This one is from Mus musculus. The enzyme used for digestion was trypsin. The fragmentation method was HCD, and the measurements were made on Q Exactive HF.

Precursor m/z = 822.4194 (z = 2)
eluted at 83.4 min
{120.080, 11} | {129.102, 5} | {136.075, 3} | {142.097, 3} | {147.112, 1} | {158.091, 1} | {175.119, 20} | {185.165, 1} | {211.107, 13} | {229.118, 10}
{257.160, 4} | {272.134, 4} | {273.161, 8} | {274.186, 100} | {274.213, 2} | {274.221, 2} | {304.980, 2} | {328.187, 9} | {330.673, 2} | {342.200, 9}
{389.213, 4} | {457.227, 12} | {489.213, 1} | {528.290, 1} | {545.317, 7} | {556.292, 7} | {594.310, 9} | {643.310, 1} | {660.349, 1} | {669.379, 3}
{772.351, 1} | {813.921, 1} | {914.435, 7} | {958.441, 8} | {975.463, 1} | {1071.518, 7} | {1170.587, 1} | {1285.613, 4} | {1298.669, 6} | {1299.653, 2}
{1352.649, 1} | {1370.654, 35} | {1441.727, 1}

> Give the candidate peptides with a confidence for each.
1. (ac)-SVLDVLWEDRDVR (0.99)

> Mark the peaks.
{"274.186": "y2", "1370.654": "b11", "175.119": "y1", "211.107": "b2-H2O", "457.227": "b4", "229.118": "b2", "328.187": "int(VLD)", "342.200": "b3", "594.310": "y9 2+", "958.441": "y7-NH3", "556.292": "b5", "1071.518": "y8-NH3", "545.317": "y4", "389.213": "y3", "1285.613": "y10-NH3", "257.160": "y2-NH3", "272.134": "int(DR)", "669.379": "b6", "158.091": "y1-NH3", "772.351": "y6-NH3", "528.290": "y4-NH3", "1352.649": "b11-H2O", "1170.587": "y9-NH3", "975.463": "y7", "643.310": "y5-NH3"}

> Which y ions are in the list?
y1, y2, y3, y4, y7 and y9.

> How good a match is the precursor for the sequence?
Calculated m/z: 822.4230; error: -4.4 ppm.

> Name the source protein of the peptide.
BBSome complex member BBS5 (Bbs5, Q9CZQ9), residues 2 to 14.

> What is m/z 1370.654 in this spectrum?
m/z 1370.654: b11, the first 11 residues (SVLDVLWEDRD), charge 1+.